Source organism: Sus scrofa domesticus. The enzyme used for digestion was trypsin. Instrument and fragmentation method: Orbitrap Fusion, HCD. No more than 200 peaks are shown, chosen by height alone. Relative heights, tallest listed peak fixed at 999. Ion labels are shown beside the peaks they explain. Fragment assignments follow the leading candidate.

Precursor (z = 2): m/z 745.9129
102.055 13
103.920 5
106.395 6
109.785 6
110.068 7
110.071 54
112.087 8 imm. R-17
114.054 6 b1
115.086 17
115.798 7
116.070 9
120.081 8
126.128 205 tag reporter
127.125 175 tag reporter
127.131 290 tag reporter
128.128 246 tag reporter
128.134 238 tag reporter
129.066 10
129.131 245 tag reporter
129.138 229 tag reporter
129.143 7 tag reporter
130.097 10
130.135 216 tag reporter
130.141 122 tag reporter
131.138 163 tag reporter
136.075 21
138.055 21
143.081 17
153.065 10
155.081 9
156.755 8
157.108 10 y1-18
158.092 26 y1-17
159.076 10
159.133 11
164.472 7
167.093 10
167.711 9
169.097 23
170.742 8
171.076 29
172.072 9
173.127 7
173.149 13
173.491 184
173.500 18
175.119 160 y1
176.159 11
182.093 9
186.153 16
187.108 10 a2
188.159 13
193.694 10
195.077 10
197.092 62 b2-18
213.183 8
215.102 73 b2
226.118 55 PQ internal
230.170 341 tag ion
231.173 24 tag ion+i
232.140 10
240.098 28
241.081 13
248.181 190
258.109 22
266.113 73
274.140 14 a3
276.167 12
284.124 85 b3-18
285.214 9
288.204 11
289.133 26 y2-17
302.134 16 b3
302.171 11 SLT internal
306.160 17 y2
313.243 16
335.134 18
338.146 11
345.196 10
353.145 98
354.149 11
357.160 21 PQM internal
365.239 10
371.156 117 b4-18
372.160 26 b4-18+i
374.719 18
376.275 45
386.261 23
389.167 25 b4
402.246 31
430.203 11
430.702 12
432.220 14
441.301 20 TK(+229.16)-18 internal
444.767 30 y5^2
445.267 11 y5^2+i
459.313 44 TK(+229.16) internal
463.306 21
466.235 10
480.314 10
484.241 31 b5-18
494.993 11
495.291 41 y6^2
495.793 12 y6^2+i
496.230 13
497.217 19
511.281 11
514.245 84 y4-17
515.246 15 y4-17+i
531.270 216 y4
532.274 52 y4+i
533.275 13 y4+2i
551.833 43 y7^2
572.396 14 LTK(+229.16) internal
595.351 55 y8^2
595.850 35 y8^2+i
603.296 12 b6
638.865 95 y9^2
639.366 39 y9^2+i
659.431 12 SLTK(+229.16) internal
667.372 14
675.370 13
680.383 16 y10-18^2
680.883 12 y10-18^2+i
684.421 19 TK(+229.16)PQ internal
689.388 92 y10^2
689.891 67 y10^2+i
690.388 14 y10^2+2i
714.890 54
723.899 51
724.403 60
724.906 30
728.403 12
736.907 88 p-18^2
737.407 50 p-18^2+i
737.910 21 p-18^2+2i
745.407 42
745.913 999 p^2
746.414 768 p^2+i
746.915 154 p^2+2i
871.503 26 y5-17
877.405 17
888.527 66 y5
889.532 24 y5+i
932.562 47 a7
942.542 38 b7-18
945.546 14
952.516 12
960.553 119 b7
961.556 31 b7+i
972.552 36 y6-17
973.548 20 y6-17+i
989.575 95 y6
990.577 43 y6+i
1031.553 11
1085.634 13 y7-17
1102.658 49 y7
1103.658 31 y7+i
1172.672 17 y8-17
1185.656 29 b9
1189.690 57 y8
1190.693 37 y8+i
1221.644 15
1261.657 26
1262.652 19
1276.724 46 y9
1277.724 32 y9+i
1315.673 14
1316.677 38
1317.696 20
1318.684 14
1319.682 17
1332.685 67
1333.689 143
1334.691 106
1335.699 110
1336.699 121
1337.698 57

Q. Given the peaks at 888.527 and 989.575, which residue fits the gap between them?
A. Spacing 101.048 -> threonine (T), residue mass 101.048.

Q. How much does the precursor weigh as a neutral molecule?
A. Computed: 1489.811 Da. Method: (m/z − 1.00728) × 2.

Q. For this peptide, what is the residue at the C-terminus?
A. It is arginine (R).

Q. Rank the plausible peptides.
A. (+42.01)-ATSSLTK(+229.16)PQMR [99%]